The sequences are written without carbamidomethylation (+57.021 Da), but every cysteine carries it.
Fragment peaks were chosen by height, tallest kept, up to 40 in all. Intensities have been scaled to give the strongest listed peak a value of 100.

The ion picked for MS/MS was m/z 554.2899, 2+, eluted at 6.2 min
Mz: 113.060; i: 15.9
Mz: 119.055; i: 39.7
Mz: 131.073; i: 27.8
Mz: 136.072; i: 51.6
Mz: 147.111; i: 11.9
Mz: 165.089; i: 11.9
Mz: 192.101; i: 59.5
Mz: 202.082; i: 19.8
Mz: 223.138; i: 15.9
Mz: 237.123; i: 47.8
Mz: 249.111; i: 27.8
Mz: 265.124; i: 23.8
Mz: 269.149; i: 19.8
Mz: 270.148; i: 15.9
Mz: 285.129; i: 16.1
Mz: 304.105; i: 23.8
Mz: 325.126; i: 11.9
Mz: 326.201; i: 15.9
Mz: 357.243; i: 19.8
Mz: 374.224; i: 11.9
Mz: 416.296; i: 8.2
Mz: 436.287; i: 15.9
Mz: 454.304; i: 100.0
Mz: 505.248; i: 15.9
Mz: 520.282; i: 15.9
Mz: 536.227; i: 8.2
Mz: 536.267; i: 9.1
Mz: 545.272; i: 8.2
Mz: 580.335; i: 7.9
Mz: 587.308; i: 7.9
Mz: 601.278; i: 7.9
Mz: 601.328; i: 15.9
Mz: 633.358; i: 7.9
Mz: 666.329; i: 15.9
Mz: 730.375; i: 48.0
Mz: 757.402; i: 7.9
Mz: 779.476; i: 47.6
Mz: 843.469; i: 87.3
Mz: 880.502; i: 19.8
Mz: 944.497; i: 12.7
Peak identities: y1 +K (147.11), y3 +PL (357.24), y4 +P (454.30), y5 +M(+15.99) (601.33), y6 +E (730.38), y7 +I (843.47), y8 +T (944.50), y4-H2O (436.29), y8-CH4SO (880.50), a2 (237.12), parent-H2O++ (545.27), immonium Y (136.07)
Plausible peptides: {"YTIEM(+15.99)PPLK": "99%"}
Modifications: oxidation on M5; Molecular formula: C51H82N10O15S; Calculated mass: 1106.5682 Da; Bonds covered: 7 of 8; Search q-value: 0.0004; Order not shown by the fragments: P7-L8

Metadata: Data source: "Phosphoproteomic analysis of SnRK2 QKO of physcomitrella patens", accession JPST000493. The sample was digested using trypsin. MS instrument: TripleTOF 5600.